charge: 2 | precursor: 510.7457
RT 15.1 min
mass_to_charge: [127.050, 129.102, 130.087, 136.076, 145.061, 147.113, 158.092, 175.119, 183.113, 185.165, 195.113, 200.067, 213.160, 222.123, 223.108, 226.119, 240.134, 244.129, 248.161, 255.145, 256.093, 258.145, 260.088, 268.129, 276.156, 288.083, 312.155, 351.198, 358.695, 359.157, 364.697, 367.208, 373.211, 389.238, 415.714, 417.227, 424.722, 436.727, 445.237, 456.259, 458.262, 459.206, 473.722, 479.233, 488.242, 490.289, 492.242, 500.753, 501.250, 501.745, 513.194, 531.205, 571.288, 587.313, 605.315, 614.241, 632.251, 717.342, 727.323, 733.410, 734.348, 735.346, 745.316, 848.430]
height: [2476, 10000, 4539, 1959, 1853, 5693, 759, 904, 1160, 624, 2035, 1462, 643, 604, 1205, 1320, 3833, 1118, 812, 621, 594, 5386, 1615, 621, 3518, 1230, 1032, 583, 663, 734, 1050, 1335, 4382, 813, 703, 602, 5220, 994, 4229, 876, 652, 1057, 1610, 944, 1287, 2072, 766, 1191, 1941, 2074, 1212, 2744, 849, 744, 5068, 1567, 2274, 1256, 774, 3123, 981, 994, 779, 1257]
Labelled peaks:
y1 +K: 147.113
y2 +E: 276.156
y3 +I: 389.238
y4 +T: 490.289
y5 +D: 605.315
y6 +K: 733.410
y6++: 367.208
y7 +D: 848.430
y7++: 424.722
b2 +(cam)-DD: 288.083
b4 +KD: 531.205
b5 +T: 632.251
y1-H2O: 129.102
y1-NH3: 130.087
y2-H2O: 258.145
y6-NH3++: 358.695
y7-H2O++: 415.714
b4-H2O: 513.194
b5-H2O: 614.241
b6-H2O: 727.323
a1: 145.061
a2: 260.088
precursor-H2O++: 501.745
internal DK: 244.129
internal DKD: 359.157
internal KDTI: 458.262
internal DTIE: 459.206
Sequences that fit:
- (cam)-DDKDTIEK, 90%
Modifications: carbamidomethylation on the N-terminus
Calculated monoisotopic mass: 1019.4771 Da
Precursor error: -0.3 ppm
Share of listed intensity explained: 58%
Measured neutral mass: 1019.477 Da
Residues whose order the peaks leave open: none

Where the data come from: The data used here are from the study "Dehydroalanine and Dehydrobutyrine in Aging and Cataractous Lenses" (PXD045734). Organism of origin: Homo sapiens. The sample: material: lens fiber cells; extract: urea-insoluble fraction. The peptides come from proteins digested with trypsin. Instrument = Q Exactive; fragmentation = HCD.